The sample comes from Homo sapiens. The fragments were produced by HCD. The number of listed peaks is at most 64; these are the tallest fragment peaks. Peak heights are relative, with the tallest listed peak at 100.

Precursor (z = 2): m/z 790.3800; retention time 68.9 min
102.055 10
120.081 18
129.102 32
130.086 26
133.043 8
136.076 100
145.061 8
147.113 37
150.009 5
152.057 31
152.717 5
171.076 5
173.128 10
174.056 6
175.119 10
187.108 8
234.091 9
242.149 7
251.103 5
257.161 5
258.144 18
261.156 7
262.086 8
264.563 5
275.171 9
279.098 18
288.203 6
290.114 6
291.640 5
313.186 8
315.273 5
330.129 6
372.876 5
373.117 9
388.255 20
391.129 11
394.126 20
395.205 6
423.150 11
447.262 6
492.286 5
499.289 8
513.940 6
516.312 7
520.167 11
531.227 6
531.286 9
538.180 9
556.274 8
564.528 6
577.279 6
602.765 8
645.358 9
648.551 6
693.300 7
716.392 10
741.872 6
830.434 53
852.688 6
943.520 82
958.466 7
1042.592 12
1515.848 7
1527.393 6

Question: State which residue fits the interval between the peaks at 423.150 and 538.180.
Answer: The observed gap, 115.030, agrees with the residue mass of aspartate (D), 115.027.

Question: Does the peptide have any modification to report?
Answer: None.

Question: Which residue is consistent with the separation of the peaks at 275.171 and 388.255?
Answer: The distance between the peaks is 113.084, which fits the residue mass of leucine or isoleucine (L/I), 113.084.

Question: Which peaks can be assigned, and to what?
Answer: 147.113 [y1 +K], 275.171 [y2 +Q], 388.255 [y3 +L], 516.312 [y4 +Q], 645.358 [y5 +E], 716.392 [y6 +A], 830.434 [y7 +N], 943.520 [y8 +L], 1042.592 [y9 +V], 145.061 [b2 +GS], 423.150 [b4 +YD], 538.180 [b5 +D], 129.102 [y1-H2O], 130.086 [y1-NH3], 257.161 [y2-H2O], 258.144 [y2-NH3], 499.289 [y4-NH3], 290.114 [b3-H2O], 520.167 [b5-H2O], 242.149 [int. QL], 251.103 [int. SY], 279.098 [int. YD], 330.129 [int. DDV], 394.126 [int. YDD], 102.055 [Imm-E], 136.076 [Imm-Y]

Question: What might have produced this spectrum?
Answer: GSYDDVLNAEQLQK
P(correct): 99%

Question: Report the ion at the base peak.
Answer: The signal at m/z 136.076 corresponds to Imm-Y, namely the immonium ion of tyrosine.